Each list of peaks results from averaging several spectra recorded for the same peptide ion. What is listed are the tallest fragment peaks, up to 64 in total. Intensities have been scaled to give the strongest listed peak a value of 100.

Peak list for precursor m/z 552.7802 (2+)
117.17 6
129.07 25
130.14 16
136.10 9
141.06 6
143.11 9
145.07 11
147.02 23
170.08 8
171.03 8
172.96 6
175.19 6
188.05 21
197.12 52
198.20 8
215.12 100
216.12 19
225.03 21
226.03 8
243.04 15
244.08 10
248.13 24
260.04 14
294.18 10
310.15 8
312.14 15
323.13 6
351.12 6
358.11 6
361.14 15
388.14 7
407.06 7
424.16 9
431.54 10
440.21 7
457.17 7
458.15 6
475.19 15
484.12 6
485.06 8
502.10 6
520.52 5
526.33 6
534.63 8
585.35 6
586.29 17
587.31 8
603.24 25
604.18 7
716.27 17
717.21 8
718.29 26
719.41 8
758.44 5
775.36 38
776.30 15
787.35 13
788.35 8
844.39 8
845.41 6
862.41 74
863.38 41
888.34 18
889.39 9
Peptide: ELSGDQNLTK (99%)
Modified residues: none | Chemical formula: C45H77N13O19 | Calculated monoisotopic mass: 1103.5459 Da | Order not shown by the fragments: E1-L2
Assignments: {"129.07": "y1-H2O", "147.02": "y1", "215.12": "a2", "225.03": "b2-H2O", "243.04": "b2", "248.13": "y2", "312.14": "b3-H2O", "361.14": "y3", "388.14": "y7²⁺", "431.54": "y8²⁺", "457.17": "y4-H2O", "475.19": "y4", "484.12": "b5-H2O", "485.06": "b5-NH3", "502.10": "b5", "585.35": "y5-H2O", "586.29": "y5-NH3", "587.31": "y5-NH3+i", "603.24": "y5", "604.18": "y5+i", "716.27": "a7", "718.29": "y6", "719.41": "y6+i", "775.36": "y7", "776.30": "y7+i", "862.41": "y8", "863.38": "y8+i"}

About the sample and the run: The sample originates from Zea mays. Fragmentation type: HCD. Fragment m/z values are accurate only to about 0.5.